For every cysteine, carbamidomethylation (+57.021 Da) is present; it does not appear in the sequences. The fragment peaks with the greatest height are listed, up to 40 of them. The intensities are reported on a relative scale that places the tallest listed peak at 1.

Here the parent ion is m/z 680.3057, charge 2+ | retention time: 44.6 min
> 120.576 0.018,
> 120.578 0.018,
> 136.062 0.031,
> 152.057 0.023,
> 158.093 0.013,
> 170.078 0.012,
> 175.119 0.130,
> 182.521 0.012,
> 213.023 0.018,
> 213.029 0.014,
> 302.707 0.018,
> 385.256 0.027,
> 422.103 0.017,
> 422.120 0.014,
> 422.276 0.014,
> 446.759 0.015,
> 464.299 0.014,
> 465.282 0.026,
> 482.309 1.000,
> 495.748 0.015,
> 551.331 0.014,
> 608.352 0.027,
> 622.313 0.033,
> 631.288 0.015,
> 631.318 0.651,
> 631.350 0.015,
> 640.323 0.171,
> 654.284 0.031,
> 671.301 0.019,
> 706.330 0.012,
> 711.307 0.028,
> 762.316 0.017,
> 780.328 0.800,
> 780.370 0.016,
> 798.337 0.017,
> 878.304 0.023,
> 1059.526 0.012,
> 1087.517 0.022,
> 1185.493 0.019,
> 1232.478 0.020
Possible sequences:
* [Gln->pyro-Glu]-QEEQRGS[Phospho]PPLR	99%
Mods: cyclisation to pyroglutamate on the N-terminus and phosphorylation on S7
Calculated monoisotopic mass: 1358.5980 Da
Mass error: -0.8 ppm
Bond coverage: 6 of 10
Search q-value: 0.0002
Protein match: Ganglioside-induced differentiation-associated protein 1 (GDAP1, Q8TB36)
Protein's organism: Homo sapiens
Explained peaks: {"158.093": "y1-NH3", "175.119": "y1", "385.256": "y3", "446.759": "y8-H3PO4^2+", "464.299": "y4-H2O", "465.282": "y4-NH3", "482.309": "y4", "495.748": "y8^2+", "551.331": "y5-H3PO4", "608.352": "y6-H3PO4", "631.318": "parent-H3PO4^2+", "654.284": "b5", "671.301": "parent-H2O^2+", "706.330": "y6", "711.307": "b6", "780.328": "b7-H3PO4", "878.304": "b7", "1087.517": "b10-H3PO4", "1185.493": "b10"}

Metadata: The sample derives from Homo sapiens. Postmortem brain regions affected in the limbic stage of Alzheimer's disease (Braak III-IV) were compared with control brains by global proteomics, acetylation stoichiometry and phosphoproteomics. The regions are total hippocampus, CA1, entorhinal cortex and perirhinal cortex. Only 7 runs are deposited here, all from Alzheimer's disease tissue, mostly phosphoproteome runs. The sample: material: brain tissue, CA1 field of hippocampus; clinical group: Alzheimer's disease (Braak stage III-IV); extract: Fe(III)-IMAC phosphopeptide enrichment. Protein digestion was performed with trypsin. Which instrument and fragmentation? Q Exactive HF and HCD.